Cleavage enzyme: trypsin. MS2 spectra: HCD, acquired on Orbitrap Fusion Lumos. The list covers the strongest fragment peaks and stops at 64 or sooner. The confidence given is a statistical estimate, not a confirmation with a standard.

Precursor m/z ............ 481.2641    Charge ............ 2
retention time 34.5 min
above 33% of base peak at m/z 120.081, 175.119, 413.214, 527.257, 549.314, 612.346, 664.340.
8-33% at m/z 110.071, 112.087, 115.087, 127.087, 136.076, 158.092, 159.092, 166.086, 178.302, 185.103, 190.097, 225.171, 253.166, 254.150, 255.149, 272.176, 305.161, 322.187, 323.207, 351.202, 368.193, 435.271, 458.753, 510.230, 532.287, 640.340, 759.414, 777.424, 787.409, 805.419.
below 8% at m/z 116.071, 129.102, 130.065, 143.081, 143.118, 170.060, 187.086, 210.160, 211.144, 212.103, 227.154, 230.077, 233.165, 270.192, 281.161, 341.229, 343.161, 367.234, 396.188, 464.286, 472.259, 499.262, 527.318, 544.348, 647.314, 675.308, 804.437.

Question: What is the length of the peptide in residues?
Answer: The peptide is 7 residues long.

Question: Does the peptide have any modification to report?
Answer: Modified: yes (formylation on the N-terminus).

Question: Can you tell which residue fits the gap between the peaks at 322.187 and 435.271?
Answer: Difference 113.084, in line with leucine or isoleucine (L/I) (residue mass 113.084).

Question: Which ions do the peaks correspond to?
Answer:
| m/z | ion |
|---|---|
| 175.119 | y1 |
| 322.187 | y2 |
| 435.271 | y3 |
| 549.314 | y4 |
| 664.340 | y5 |
| 777.424 | y6 |
| 185.103 | b1 |
| 413.214 | b3 |
| 527.257 | b4 |
| 640.340 | b5 |
| 787.409 | b6 |
| 158.092 | y1-NH3 |
| 305.161 | y2-NH3 |
| 532.287 | y4-NH3 |
| 647.314 | y5-NH3 |
| 759.414 | y6-H2O |
| 281.161 | b2-NH3 |
| 396.188 | b3-NH3 |
| 510.230 | b4-NH3 |
| 270.192 | a2 |
| 499.262 | a4 |
| 612.346 | a5 |
| 472.259 | prec-H2O(2+) |
| 230.077 | internal-DN |
| 343.161 | internal-IDN |
| 112.087 | immonium R-NH3 |
| 120.081 | immonium F |

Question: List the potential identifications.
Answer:
* [Formyl]-RIDNIFR (90%)

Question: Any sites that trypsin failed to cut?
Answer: 1 missed: after R1.

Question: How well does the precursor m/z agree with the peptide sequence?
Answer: The calculated value is m/z 481.2643, and the resulting error is -0.5 ppm.

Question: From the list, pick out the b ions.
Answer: b1, b3, b4, b5 and b6.